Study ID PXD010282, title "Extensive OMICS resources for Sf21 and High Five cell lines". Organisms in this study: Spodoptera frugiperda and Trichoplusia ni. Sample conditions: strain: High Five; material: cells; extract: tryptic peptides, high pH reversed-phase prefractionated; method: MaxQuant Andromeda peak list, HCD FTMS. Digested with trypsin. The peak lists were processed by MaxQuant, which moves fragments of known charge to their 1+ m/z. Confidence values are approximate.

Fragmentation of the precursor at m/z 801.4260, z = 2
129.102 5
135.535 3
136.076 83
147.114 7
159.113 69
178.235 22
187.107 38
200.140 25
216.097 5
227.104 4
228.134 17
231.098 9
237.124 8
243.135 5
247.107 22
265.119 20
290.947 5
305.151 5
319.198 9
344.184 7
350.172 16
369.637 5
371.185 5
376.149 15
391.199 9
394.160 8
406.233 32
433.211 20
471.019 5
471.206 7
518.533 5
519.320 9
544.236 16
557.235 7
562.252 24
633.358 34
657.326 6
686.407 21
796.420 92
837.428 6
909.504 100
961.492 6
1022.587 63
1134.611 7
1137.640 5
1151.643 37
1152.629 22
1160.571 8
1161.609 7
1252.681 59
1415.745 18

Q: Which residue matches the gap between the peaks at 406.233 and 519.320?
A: The step is 113.087; leucine or isoleucine (L/I) has residue mass 113.084 and matches it.

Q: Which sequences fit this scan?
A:
1) SVYTEILYNLSATK 99%

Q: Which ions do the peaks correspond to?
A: y1-H2O 129.102, imm. Y 136.076, y1 147.114, a2 159.113, b2 187.107, NL-CO internal 200.140, NL internal 228.134, TE internal 231.098, YT-CO internal 237.124, EI internal 243.135, YT-H2O internal 247.107, YT internal 265.119, y3 319.198, TEI internal 344.184, b3 350.172, YTE-H2O internal 376.149, LYN internal 391.199, YTE internal 394.160, y4 406.233, b4-H2O 433.211, y5 519.320, b5-H2O 562.252, y6 633.358, y7 796.420, y8 909.504, y9 1022.587, y10-NH3 1134.611, y10 1151.643, y11 1252.681, y12 1415.745

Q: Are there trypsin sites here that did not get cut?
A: No missed cleavages.